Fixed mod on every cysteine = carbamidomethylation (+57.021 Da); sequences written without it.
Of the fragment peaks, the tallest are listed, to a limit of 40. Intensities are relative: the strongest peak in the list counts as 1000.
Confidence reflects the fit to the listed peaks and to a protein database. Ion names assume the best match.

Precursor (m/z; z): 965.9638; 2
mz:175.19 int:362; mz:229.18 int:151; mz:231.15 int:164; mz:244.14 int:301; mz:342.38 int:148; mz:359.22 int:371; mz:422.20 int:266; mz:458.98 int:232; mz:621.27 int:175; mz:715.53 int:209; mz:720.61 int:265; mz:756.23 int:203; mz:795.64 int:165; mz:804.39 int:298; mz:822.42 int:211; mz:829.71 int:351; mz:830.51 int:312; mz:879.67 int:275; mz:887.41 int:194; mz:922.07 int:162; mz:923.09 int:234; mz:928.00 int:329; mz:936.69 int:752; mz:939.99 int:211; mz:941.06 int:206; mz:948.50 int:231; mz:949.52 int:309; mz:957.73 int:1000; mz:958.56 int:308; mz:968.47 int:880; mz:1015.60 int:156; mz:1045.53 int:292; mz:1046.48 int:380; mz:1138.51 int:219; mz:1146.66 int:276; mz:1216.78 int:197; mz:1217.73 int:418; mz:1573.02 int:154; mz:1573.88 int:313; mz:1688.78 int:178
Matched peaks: {"175.19": "y1", "621.27": "y5", "1216.78": "y10", "1573.02": "y13", "244.14": "b2", "359.22": "b3", "715.53": "b6", "1045.53": "b9", "829.71": "b14^2", "342.38": "b3-NH3"}
Ranked matches: {"SRDVQEAMQHQAEFVR": "99%"}
Mods: none
Precursor error: +0.8 ppm

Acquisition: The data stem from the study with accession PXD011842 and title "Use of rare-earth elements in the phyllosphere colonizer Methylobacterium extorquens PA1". Sample source (organism): Methylorubrum extorquens PA1. Sample details: strain: PA1; material: bacterial cells; setting: in planta (Arabidopsis thaliana phyllosphere). The protease here was trypsin. Instrument: Orbitrap Fusion; fragmentation: HCD. Fragment masses are of low resolution, good to about 0.5 m/z.